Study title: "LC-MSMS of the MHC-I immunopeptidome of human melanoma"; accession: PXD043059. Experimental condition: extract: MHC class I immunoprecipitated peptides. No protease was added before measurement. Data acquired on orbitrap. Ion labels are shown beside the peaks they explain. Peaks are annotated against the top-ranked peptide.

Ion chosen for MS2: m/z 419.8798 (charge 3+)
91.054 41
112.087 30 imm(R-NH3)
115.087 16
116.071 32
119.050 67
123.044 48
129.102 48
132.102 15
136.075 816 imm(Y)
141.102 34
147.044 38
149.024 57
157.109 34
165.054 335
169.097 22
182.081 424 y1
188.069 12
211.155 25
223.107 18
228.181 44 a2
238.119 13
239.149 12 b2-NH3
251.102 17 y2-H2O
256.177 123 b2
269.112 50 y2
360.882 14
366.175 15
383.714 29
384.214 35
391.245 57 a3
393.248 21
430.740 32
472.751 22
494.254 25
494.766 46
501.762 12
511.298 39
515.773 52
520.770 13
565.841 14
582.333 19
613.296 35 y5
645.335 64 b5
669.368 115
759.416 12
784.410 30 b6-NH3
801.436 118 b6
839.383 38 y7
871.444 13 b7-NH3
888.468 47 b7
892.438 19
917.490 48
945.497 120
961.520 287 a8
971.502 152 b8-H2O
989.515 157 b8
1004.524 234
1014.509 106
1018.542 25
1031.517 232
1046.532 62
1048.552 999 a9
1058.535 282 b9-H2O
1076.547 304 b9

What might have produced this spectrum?
RVYPERSTSY
Posterior probability: 0.99